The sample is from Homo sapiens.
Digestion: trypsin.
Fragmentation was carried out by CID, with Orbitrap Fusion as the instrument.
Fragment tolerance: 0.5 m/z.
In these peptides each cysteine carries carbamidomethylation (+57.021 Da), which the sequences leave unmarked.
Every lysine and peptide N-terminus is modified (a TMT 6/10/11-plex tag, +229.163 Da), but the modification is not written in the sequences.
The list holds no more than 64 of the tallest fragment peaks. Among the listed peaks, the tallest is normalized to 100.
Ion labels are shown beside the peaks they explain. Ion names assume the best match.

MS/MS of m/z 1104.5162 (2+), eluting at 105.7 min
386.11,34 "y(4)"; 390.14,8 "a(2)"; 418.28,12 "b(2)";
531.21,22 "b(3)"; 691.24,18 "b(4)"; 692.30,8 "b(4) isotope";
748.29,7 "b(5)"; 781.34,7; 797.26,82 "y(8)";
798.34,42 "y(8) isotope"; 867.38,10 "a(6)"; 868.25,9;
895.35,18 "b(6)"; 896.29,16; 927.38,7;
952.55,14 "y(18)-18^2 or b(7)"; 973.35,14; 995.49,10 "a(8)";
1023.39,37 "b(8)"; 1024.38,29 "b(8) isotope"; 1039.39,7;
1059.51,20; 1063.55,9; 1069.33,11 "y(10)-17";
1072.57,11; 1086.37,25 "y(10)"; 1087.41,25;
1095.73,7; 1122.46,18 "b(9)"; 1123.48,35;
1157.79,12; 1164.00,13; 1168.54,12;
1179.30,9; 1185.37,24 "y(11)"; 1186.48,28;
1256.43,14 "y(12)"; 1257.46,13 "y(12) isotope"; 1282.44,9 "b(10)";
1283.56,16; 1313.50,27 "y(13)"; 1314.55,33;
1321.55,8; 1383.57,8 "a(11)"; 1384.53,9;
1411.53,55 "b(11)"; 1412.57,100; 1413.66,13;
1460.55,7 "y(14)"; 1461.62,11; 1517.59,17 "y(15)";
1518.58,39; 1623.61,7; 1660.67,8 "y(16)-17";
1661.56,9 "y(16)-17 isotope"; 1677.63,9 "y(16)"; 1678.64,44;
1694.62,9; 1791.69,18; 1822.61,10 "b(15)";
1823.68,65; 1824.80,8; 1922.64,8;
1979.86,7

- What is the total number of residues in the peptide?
  19 residues in total.

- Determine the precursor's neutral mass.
  2207.018 Da, calculated as (m/z − 1.00728) × 2.

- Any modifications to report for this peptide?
  None to report.

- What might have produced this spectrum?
  GMLCGFGAVCEPNAEGPGR, very strong, 99%

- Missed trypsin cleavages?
  Missed cleavages: none.